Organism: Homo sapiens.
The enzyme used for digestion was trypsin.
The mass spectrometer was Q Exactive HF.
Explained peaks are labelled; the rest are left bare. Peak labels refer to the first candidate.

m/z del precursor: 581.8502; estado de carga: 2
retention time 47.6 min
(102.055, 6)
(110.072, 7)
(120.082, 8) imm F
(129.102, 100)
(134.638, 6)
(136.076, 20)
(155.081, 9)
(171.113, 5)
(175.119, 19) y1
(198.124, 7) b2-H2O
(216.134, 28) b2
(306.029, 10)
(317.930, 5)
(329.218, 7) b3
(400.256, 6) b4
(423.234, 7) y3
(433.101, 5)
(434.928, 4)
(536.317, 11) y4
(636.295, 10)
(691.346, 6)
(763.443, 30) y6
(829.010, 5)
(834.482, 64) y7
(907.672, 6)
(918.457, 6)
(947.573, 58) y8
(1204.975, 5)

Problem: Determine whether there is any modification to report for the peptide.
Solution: No.

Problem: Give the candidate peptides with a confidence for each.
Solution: SKLANILFTR
Reliability: almost certain

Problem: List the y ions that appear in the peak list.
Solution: y1, y3, y4, y6, y7 and y8.

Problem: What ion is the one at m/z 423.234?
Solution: The m/z 423.234 peak is y3, meaning the last 3 residues (FTR), charge 1+.